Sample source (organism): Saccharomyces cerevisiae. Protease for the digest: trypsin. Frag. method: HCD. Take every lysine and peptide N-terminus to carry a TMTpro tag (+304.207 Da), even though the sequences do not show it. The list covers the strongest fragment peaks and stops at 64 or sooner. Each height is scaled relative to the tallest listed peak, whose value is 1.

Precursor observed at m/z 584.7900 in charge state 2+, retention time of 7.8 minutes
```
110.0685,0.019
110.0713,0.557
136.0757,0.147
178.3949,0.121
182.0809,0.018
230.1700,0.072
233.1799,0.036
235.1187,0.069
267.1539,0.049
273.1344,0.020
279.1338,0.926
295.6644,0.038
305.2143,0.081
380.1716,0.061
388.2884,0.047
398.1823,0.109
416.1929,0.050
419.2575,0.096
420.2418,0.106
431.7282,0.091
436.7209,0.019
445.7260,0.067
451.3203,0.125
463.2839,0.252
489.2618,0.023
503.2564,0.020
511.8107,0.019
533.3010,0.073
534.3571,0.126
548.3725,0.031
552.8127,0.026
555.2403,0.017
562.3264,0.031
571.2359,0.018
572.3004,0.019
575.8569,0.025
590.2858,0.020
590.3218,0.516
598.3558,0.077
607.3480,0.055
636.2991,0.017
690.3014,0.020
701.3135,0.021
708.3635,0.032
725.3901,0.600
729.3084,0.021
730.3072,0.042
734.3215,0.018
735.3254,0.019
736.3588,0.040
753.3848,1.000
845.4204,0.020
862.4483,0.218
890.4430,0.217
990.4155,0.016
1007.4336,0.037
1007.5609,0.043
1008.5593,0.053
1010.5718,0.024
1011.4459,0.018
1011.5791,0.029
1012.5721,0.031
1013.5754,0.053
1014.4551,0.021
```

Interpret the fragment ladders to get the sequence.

Charge 2+ and m/z 584.7900 put the neutral mass of the precursor at 1167.565 Da.

The y series goes from the C-terminus, and its starting value is water plus a proton (19.018):
y1 182.0809: +163.0631 = Y
y2 279.1338: +97.0529 = P
y3 416.1929: +137.0591 = H
From the last y ion to the intact peptide (MH+): 752.38 = a gap, not read here

b ions read from the N-terminal end; the starting point is a proton (1.007):
b1 419.2575: +418.2502 = N with the terminal +304.21
b2 533.3010: +114.0435 = N
b3 590.3218: +57.0208 = G
b4 753.3848: +163.0630 = Y
b5 890.4430: +137.0582 = H
Going from the last b ion to the whole peptide (MH+ minus water): 260.12 = a gap consistent with L/I + M(+15.99), or P + Y

Peptide: NNGYHPY | calculated mass: 1167.563 Da.

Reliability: 98%
Ions assigned:
  182.0809 y1+
  279.1338 y2+
  416.1929 y3+
  419.2575 b1+
  533.3010 b2+
  590.3218 b3+
  753.3848 b4+
  890.4430 b5+
  445.7260 b5++
  398.1823 y3-H2O+
  736.3588 b4-NH3+
  436.7209 b5-H2O++
  562.3264 a3+
  725.3901 a4+
  862.4483 a5+
  235.1187 internal HP
  110.0713 imm. H
  136.0757 imm. Y
  305.2143 tag ion